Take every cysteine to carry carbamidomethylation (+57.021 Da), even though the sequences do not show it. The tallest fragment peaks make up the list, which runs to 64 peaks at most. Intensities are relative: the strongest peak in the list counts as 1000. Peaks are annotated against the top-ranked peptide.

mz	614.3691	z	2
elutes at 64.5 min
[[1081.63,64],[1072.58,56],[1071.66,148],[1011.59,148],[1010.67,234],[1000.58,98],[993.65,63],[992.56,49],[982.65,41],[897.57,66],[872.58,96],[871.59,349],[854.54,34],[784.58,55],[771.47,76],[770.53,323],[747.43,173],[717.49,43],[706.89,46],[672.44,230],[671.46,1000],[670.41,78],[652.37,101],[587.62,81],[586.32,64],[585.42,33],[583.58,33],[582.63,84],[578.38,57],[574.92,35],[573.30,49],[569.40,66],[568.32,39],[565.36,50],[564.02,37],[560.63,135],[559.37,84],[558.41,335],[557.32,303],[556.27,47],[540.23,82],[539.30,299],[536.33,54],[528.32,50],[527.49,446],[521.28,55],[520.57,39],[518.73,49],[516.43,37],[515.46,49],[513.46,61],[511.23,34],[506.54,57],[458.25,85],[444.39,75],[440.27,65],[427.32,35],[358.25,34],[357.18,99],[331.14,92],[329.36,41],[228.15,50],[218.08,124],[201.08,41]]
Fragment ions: {"y2 +AK": 218.08, "y3 +L": 331.14, "y4 +I": 444.39, "y5 +N": 558.41, "y6 +I": 671.46, "y7 +V": 770.53, "y8 +T": 871.59, "y9 +E": 1000.58, "y10 +A": 1071.66, "y10++": 536.33, "b3 +GVA": 228.15, "b4 +E": 357.18, "b5 +T": 458.25, "b6 +V": 557.32, "b7 +I": 670.41, "b8 +N": 784.58, "b9 +I": 897.57, "b10 +L": 1010.67, "b11 +A": 1081.63, "y2-NH3": 201.08, "y8-NH3": 854.54, "y10-H2O++": 527.49, "b5-H2O": 440.27, "b6-H2O": 539.30, "b7-H2O": 652.37, "b10-H2O": 992.56, "b10-NH3": 993.65, "b4 13C": 358.25, "b6-H2O 13C": 540.23, "y5 13C": 559.37, "y6 13C": 672.44, "y7 13C": 771.47, "y8 13C": 872.58, "b10 13C": 1011.59, "y10 13C": 1072.58}
Best candidate: GVAETVINILAK
Match confidence: 99%
PTMs: none
Molecular formula: C55H98N14O17
Calculated mass: 1226.7234 Da
Mass error: +0.2 ppm
Share of listed intensity explained: 77%
Backbone bonds with an ion: 10 of 11
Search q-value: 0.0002
Protein match: C3H1-type domain-containing protein (TCDM_11532, V5B059)
Organism: Trypanosoma cruzi
Precursor neutral mass: 1226.724 Da
Order not shown by the fragments: G1-V2

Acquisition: The sample originates from Trypanosoma cruzi Dm28c. Digest: trypsin. Instrument: LTQ Orbitrap XL ETD. Expect fragment mass errors of up to 0.5 m/z.